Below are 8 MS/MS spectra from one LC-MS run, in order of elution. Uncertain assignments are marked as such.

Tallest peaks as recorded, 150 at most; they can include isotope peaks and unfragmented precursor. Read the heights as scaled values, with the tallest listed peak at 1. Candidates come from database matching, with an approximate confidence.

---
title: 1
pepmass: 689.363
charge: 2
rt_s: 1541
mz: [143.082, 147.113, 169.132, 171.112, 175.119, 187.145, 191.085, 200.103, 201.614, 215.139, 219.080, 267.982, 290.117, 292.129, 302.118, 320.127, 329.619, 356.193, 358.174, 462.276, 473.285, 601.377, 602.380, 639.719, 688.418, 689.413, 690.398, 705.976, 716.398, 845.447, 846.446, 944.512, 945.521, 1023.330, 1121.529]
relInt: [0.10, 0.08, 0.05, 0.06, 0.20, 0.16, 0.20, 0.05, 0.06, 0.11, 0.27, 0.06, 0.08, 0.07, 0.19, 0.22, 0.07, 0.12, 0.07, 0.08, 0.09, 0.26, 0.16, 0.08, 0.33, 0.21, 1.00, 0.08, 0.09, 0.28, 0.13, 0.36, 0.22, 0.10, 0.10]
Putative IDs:
- SMTIVEDGIQRK as its M+1 isotope	99%
Modifications: none
Interpreted peaks:
y1 147.113
GI internal 171.112
TI-CO internal 187.145
a2 191.085
TI internal 215.139
b2 219.080
a3 292.129
b3-H2O 302.118
b3 320.127
y5 601.377
y5 M+1 602.380
y6 716.398
y7 845.447
y7 M+1 846.446
y8 944.512
y8 M+1 945.521

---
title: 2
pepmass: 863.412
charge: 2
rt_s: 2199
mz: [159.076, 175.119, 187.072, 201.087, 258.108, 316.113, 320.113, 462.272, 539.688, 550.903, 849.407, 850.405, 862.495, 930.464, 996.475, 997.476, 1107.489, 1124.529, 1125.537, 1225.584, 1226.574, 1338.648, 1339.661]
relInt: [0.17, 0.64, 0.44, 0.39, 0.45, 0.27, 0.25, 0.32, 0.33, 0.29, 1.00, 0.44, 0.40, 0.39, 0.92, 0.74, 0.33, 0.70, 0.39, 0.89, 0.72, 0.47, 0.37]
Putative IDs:
- ADAELTQFSNGETSVR as its M+1 isotope	99%
Modifications: none
Interpreted peaks:
a2 159.076
y1 175.119
b2 187.072
AE internal 201.087
b3 258.108
DAE internal 316.113
y4 462.272
y8 849.407
y8 M+1 850.405
y9 996.475
y9 M+1 997.476
y10 1124.529
y10 M+1 1125.537
y11 1225.584
y12 1338.648
y12 M+1 1339.661

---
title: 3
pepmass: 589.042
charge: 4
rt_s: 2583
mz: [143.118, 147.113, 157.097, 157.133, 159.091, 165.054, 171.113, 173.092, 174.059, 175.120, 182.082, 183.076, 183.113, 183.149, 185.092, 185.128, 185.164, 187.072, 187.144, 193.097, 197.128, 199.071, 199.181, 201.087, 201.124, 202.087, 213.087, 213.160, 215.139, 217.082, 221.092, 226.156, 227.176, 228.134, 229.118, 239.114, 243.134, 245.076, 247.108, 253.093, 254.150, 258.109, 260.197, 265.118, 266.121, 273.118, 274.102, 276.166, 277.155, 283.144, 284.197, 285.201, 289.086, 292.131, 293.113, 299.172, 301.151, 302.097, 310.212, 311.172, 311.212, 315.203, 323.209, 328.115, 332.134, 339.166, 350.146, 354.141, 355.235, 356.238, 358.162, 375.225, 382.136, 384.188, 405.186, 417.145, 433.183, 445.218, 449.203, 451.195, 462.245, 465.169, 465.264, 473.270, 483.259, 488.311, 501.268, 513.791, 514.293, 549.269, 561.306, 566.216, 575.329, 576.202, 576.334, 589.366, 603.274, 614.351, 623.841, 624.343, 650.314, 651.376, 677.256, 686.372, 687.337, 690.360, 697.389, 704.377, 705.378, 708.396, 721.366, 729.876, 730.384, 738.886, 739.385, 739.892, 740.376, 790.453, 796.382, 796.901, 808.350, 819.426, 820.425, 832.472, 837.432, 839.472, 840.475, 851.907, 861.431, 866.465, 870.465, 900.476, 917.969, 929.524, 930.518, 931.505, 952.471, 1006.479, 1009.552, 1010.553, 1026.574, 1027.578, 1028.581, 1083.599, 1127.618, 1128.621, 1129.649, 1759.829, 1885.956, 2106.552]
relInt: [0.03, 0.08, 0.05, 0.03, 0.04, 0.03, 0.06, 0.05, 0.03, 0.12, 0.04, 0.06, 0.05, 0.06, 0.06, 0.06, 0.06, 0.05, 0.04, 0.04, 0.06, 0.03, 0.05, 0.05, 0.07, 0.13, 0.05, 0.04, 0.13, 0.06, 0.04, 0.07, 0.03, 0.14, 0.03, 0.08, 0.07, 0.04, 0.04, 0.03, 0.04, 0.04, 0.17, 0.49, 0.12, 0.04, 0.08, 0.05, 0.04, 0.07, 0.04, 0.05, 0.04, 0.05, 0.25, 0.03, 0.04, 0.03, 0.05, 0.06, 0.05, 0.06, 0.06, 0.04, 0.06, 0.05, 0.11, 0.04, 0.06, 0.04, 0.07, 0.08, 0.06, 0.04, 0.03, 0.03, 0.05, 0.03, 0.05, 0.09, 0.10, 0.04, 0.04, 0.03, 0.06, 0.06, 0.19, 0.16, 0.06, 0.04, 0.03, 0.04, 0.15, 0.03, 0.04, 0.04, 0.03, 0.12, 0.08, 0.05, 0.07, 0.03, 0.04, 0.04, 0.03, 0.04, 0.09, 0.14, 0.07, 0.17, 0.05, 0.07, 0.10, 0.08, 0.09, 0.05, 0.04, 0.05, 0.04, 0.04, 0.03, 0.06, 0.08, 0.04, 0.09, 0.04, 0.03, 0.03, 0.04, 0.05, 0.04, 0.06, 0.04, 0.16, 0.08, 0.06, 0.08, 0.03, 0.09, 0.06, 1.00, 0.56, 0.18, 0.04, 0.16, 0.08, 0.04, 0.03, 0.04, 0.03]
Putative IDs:
- YEAGVLEDPDHTPPKELWTR	99%
Modifications: none
Interpreted peaks:
W immonium 159.091
y1 175.120
AGV internal 228.134
EAG internal 258.109
a2 265.118
a2 M+1 266.121
y2 276.166
b2 293.113
PPK internal 323.209
DPD internal 328.115
PDH internal 350.146
DHT internal 354.141
LED internal 358.162
y3-NH3 445.218
PDHT internal 451.195
y3 462.245
y7++ 465.264
y8++ 513.791
y8++ M+1 514.293
y4 575.329
y4 M+1 576.334
y10-H2O++ 623.841
y10-H2O++ M+1 624.343
y5-H2O 686.372
y5-NH3 687.337
y11++ 690.360
y5 704.377
y5 M+1 705.378
y12-H2O++ 729.876
y12++ 738.886
y12++ M+1 739.385
y12++ M+2 739.892
y13++ 796.382
y6 832.472
y14-H2O++ 851.907
y7 929.524
y8-NH3 1009.552
y8-NH3 M+1 1010.553
y8 1026.574
y8 M+1 1027.578
y8 M+2 1028.581
y9 1127.618
y9 M+1 1128.621

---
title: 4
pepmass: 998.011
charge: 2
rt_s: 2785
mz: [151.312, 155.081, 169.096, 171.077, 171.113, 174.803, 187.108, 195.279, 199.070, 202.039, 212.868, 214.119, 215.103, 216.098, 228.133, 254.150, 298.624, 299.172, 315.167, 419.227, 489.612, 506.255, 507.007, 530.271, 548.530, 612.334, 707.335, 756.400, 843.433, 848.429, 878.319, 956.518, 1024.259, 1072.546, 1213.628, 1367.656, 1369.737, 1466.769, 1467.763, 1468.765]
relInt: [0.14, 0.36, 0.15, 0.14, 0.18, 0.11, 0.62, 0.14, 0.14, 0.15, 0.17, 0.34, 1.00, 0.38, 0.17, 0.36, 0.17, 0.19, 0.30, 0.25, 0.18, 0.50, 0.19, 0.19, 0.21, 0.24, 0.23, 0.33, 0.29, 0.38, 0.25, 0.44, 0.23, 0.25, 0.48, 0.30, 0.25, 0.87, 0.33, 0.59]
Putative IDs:
- DVVNTPGVAADLSHISSNAK	90%
Modifications: none
Interpreted peaks:
PG internal 155.081
VA internal 171.113
a2 187.108
VN internal 214.119
b2 215.103
NT internal 216.098
GVA internal 228.133
PGV internal 254.150
GVAA internal 299.172
y3-NH3 315.167
y4 419.227
y5 506.255
y7 756.400
y8 843.433
y9 956.518
y12 1213.628
y15 1466.769
y15 M+1 1467.763

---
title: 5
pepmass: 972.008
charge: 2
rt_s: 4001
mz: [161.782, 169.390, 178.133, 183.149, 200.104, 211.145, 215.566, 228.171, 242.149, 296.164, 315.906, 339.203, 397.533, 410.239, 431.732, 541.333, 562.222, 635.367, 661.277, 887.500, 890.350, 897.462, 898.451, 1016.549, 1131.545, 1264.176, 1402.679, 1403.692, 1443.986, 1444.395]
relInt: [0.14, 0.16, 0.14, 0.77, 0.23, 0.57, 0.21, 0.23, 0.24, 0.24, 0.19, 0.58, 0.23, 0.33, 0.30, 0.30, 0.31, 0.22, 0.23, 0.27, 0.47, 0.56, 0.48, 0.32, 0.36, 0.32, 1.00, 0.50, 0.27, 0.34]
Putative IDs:
- KVLATGPGYEDVGDPLQAL	60%
- none of these	40%
Interpreted peaks:
b2-NH3 211.145
b2 228.171
PLQ internal 339.203
PLQA internal 410.239
y5 541.333
b9 887.500
b18-H2O++ 897.462
b10 1016.549
b14 1402.679
b14 M+1 1403.692

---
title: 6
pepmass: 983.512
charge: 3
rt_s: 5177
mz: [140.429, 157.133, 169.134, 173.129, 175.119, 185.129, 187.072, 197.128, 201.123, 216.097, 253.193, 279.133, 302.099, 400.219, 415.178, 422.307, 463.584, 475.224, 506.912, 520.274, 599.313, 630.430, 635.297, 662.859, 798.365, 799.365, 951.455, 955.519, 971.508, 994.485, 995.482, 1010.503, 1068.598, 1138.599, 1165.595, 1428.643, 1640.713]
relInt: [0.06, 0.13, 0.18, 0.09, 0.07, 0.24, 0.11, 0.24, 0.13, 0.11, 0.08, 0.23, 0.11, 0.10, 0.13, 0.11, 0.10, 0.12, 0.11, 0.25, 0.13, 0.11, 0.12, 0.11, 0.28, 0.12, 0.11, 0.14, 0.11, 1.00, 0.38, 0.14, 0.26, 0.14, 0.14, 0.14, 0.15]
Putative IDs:
- ALIGEDLKDISIDAESLGIPVYDTNTGK as its M+1 isotope	90%
Modifications: none
Interpreted peaks:
a2 157.133
PV-CO internal 169.134
IS-CO internal 173.129
b2 185.129
GE internal 187.072
PV internal 197.128
IS internal 201.123
TN internal 216.097
GED internal 302.099
y5 520.274
b6 599.313
y6 635.297
y7 798.365
y7 M+1 799.365
b9 955.519
y9 994.485
y9 M+1 995.482
b10 1068.598
b11-NH3 1138.599

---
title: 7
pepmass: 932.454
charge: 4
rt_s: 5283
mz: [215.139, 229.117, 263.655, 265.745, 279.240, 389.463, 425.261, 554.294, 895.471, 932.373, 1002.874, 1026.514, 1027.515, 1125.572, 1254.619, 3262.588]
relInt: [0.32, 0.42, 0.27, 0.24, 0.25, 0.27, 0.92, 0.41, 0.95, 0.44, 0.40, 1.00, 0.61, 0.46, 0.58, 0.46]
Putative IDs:
- LTVEELAAELDKPNVGSDQMDVDEVMGNAIDHLR as its M+3 isotope	60%
- none of these	40%
Interpreted peaks:
b2 215.139
VE internal 229.117
y3 425.261
y10-H2O++ 554.294
y8 895.471
y9 1026.514
y9 M+1 1027.515
y10 1125.572
y11 1254.619

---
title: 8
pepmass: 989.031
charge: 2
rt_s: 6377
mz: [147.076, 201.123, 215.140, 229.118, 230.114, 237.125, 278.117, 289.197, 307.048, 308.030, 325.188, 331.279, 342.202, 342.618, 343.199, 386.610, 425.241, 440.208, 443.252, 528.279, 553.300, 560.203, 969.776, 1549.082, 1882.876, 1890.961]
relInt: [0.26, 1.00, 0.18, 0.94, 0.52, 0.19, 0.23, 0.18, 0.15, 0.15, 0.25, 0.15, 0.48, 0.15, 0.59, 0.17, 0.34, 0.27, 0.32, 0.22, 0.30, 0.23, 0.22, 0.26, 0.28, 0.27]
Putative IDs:
- DIITQIVTSEINGDKIFA	60%
- none of these	40%
Interpreted peaks:
a2 201.123
IT internal 215.140
b2 229.118
TQ internal 230.114
y2 237.125
ITQ-H2O internal 325.188
b3 342.202
ITQ internal 343.199
b4-H2O 425.241
b4 443.252
b5-H2O 553.300

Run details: This sample is of Madurella mycetomatis origin. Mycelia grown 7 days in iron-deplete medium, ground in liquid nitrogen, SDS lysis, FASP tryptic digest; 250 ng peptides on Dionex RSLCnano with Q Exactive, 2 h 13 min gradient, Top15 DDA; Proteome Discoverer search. Sample details: strain: MM55; material: mycelia; treatment: iron limitation; time: 7 days; medium: iron-deplete yeast nitrogen base with glucose and glutamine, pH 6.5; extract: SDS lysate, FASP tryptic digest. Proteolysis was carried out with trypsin. The instrument was Q Exactive, and the fragmentation method was HCD.